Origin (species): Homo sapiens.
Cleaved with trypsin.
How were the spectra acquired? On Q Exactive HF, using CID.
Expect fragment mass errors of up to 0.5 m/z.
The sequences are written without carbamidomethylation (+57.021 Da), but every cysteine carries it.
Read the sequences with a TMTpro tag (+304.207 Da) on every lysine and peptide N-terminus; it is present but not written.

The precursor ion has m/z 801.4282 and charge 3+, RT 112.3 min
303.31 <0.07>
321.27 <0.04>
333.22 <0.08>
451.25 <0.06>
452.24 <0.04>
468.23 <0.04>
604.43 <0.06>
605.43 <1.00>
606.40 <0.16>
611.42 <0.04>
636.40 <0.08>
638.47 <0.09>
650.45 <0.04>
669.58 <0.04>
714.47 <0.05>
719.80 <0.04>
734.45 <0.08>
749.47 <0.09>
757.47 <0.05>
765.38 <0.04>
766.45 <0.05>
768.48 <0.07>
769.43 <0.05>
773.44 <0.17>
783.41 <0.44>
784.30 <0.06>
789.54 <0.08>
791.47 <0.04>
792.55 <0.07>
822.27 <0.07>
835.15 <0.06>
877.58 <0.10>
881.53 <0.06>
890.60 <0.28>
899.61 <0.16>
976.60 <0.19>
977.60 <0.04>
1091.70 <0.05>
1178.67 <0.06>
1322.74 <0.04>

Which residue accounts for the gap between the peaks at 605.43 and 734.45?
The spacing of 129.02 matches glutamate (E), whose residue mass is 129.04.

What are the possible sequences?
FALLQVDSGSGSDSEPGK
Estimated confidence: 99%
Other contenders: none in contention

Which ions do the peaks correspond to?
605.43	y3
890.60	b15-H2O++
976.60	b6 or b17++
606.40	y3 iso1
899.61	b15++
877.58	b5
749.47	b4
636.40	b3
734.45	y4
303.31	y3++
1178.67	b8
451.25	y1
835.15	b14++
1091.70	b7
791.47	b13++
1322.74	b10

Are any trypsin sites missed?
The peptide contains none.